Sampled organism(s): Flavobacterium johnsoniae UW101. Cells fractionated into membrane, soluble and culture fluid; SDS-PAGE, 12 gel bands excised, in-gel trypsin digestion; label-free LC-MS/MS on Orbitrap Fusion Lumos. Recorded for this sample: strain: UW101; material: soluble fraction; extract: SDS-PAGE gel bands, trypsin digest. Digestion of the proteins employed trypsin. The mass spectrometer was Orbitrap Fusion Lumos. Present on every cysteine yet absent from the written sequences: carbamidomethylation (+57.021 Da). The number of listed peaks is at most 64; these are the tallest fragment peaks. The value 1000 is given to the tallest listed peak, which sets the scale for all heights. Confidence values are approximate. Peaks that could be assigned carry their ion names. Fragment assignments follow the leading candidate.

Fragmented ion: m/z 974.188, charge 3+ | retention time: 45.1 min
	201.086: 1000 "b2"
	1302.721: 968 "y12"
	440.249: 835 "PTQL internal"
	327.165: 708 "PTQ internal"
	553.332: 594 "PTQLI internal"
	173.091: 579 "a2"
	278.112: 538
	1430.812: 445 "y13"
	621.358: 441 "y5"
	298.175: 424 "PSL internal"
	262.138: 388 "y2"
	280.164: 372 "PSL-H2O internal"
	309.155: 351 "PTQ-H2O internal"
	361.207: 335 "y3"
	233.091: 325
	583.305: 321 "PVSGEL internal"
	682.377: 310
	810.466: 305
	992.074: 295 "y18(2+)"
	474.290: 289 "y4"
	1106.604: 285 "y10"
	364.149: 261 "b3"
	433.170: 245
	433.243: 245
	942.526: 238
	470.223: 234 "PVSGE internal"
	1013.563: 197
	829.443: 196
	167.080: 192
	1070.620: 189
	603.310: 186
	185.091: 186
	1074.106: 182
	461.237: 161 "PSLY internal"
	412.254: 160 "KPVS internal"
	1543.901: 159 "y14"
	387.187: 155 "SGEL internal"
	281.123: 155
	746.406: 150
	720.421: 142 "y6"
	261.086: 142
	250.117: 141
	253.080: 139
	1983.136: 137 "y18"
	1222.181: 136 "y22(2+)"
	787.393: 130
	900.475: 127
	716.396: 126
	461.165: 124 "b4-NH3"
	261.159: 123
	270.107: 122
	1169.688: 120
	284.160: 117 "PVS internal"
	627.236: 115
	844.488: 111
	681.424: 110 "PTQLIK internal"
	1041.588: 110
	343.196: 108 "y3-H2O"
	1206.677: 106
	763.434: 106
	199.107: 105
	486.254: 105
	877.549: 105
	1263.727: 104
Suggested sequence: GE[Methyl]YNPSLYPTQLIKPVSGELVFLVDK
Est. probability: 90%
Mods: methylation on E2 | Matched intensity: 64% | Bonds covered: 13 of 25 | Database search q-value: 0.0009 | Taxon: Flavobacterium johnsoniae | Neutral mass: 2919.542 Da